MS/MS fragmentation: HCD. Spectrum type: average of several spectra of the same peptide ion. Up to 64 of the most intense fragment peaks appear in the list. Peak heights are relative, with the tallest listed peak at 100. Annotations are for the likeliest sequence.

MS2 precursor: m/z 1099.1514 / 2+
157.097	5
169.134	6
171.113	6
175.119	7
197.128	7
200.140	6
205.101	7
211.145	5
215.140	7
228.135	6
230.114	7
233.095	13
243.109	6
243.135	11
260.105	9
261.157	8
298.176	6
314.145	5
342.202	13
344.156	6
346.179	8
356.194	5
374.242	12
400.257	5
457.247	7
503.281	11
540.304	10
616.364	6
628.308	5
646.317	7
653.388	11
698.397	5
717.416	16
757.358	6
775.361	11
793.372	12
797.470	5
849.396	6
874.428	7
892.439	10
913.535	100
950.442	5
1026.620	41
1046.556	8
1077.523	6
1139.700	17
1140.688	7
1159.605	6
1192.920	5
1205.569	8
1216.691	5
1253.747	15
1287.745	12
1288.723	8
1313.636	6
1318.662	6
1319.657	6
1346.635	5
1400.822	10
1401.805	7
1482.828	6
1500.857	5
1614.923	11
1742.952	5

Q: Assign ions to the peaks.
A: 175.119: y1, 215.140: a2, 243.135: b2, 342.202: b3, 540.304: b10-NH3^2, 698.397: b6, 797.470: b7, 1216.691: y10, 1287.745: y11, 1400.822: y12, 1401.805: y12+i, 1482.828: y13-NH3, 1614.923: y14

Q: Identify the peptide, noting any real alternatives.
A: EIVIKDVIADAFLQQILLR (prob. 99%)

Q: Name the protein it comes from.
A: Isocitrate dehydrogenase [NADP] (icd, P08200), residues 274 to 292.

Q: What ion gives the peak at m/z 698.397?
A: Ion: b6. m/z: 698.397. Corresponds to the first 6 residues (EIVIKD), charge 1+.